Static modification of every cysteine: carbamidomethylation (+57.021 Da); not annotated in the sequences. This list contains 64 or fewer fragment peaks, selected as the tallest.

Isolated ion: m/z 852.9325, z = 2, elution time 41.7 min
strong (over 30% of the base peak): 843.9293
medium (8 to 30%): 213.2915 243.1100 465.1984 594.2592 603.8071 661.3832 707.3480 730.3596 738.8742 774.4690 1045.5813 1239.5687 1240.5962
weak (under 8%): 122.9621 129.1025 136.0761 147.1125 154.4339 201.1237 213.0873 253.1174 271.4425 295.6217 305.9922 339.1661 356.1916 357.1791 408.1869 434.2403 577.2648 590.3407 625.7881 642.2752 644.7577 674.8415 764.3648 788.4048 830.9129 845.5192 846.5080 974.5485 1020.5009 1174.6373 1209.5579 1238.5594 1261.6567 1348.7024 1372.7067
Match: EVQSSEAEALARTWK, probability 99%
PTMs: none | Molecular formula: C73H117N21O26 | Monoisotopic mass: 1703.8479 Da | Intensity explained: 53% | Protein match: GTP-binding protein Di-Ras2 (DIRAS2, Q96HU8) | Location: 130-144 | Species: Homo sapiens | Precursor neutral mass: 1703.850 Da | Residues whose order the peaks leave open: E8-A9, T13-W14
Explained peaks: 843.9293 = precursor-H2O++; 738.8742 = y13++; 1045.5813 = y9; 730.3596 = y13-NH3++; 661.3832 = y5; 774.4690 = y6; 788.4048 = y14++; 1348.7024 = y12; 434.2403 = y3; 339.1661 = b3-H2O; 590.3407 = y4; 974.5485 = y8; 1261.6567 = y11; 1174.6373 = y10; 357.1791 = b3; 642.2752 = b6-H2O; 147.1125 = y1; 674.8415 = y12++; 201.1237 = a2; 129.1025 = y1-H2O

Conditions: The sample was obtained from Homo sapiens. Digestion protease: trypsin. The spectra were recorded with HCD fragmentation.